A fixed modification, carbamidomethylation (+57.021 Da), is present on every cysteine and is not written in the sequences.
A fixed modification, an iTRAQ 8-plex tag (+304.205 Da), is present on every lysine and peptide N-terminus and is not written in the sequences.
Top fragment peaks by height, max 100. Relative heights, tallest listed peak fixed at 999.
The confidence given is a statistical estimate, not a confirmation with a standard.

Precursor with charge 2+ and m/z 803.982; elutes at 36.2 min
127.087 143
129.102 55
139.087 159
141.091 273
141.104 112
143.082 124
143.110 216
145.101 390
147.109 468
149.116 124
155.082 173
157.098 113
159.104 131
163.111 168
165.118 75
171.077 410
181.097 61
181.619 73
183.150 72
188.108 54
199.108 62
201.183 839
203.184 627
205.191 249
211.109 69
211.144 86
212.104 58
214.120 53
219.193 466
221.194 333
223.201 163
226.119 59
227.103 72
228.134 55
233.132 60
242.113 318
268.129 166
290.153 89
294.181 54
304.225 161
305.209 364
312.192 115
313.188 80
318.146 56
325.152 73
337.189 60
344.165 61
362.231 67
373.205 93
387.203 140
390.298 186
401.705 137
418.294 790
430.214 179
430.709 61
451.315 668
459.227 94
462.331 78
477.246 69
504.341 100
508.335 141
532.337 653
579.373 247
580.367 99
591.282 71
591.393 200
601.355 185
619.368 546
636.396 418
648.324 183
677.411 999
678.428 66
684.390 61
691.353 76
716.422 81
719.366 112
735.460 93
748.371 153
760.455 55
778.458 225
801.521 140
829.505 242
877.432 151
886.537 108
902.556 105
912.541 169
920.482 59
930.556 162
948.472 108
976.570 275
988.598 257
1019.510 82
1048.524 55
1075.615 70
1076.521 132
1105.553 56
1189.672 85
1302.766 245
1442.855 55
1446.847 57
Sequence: LNSPLTPEK - secure, 99%
Elemental formula: C58[13C]14H123N17[15N]2O21; Calculated monoisotopic mass: 1605.9551 Da; Bond coverage: 8 of 8; Order taken from the database: none
Peak assignments:
* 294.18 = int(PLT-H2O)
* 305.21 = intact tag
* 312.19 = int(PLT)
* 390.30 = a1
* 418.29 = b1
* 451.32 = y1
* 504.34 = a2
* 532.34 = b2
* 580.37 = y2
* 601.36 = b3-H2O
* 619.37 = b3
* 677.41 = y3
* 716.42 = b4
* 760.46 = y4-H2O
* 778.46 = y4
* 829.51 = b5
* 902.56 = a6
* 912.54 = b6-H2O
* 930.56 = b6
* 988.60 = y6
* 1075.62 = y7
* 1189.67 = y8

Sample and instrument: Biological source: Capra hircus. Experimental condition: strain: Anhui white goat; material: ovary; itraq mix: prepubertal and pubertal ovaries. For digestion, trypsin was used. Acquisition instrument: Q Exactive HF.